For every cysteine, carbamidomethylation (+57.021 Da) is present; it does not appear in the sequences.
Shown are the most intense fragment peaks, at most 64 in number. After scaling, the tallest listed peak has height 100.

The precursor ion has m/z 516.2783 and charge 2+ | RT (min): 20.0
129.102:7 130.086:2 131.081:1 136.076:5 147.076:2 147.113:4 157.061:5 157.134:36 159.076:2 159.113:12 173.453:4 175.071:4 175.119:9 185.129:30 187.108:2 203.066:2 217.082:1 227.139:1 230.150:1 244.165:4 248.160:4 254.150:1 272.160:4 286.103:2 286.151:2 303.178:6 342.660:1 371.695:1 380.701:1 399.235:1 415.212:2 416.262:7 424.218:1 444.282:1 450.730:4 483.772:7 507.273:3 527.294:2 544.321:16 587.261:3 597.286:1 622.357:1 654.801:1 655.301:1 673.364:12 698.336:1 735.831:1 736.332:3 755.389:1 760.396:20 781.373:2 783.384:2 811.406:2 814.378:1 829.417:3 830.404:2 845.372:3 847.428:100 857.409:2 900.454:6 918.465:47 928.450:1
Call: IASSEQLQR (prob. 99%)
Modified residues: none
Calculated monoisotopic mass: 1030.5407 Da
Mass error: +1.3 ppm
Bonds covered: 8 of 8
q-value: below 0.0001
Source protein: Extracellular solute-binding protein (SMUL_2078, A0AA86APM9)
Residues whose order the peaks leave open: none
Fragment ions:
131.081	internal AS-CO
147.076	internal SS-CO
157.061	internal SS-H2O
157.134	a2
159.076	internal AS
175.071	internal SS
175.119	y1
185.129	b2
217.082	internal SE
244.165	a3
254.150	b3-H2O
272.160	b3
286.151	y2-NH3
303.178	y2
371.695	y6-H2O 2+
380.701	y6 2+
399.235	y3-NH3
415.212	y7-H2O 2+
416.262	y3
424.218	y7 2+
450.730	y8-H2O 2+
507.273	precursor-H2O 2+
527.294	y4-NH3
544.321	y4
673.364	y5
760.396	y6
829.417	y7-H2O
830.404	y7-NH3
847.428	y7
900.454	y8-H2O
918.465	y8

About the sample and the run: Species in the dataset: Sulfurospirillum multivorans and Sulfurospirillum cavolei NBRC 109482. Experimental condition: material: cells; extract: crude extract, short SDS gel cleanup. The peptides result from digestion with trypsin. Tandem mass spectra were obtained on Orbitrap Fusion by means of HCD fragmentation.